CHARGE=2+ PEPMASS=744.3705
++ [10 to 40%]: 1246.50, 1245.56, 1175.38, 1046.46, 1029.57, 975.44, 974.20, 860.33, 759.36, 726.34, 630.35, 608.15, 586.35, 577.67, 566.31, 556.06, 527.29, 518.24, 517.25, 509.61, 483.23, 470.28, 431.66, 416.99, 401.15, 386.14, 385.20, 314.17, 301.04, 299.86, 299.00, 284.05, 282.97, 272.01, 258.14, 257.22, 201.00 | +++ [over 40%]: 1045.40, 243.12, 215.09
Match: IEAEANTELNQQK
Posterior probability: 99%
Runners-up: nothing close
Calculated mass: 1486.7264 Da | Precursor error: +0.1 ppm | Matched intensity: 48% | Backbone bonds with an ion: 7 of 12 | Protein match: Co-chaperone DjlA N-terminal domain-containing protein (Tery_1040, Q117B2) | Location: 132-144 | Taxon: Trichodesmium erythraeum | Order not shown by the fragments: I1-E2, A5-N6, N10-K13
What each peak is:
m/z 215.09: a2
m/z 243.12: b2
m/z 257.22: y2-18
m/z 314.17: b3
m/z 385.20: y3-18
m/z 386.14: y3-17
m/z 517.25: y4
m/z 630.35: y5
m/z 759.36: y6
m/z 860.33: y7
m/z 1045.40: y9
m/z 1046.46: y9 13C
m/z 1245.56: y11
m/z 1246.50: y11 13C

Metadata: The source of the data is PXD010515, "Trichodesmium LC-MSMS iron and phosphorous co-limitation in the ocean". The sample is from Trichodesmium erythraeum IMS101. Experimental condition: strain: IMS101. Digestion: trypsin. Note that the instrument was Orbitrap Fusion. The fragment scans are low resolution (about ±0.5 m/z).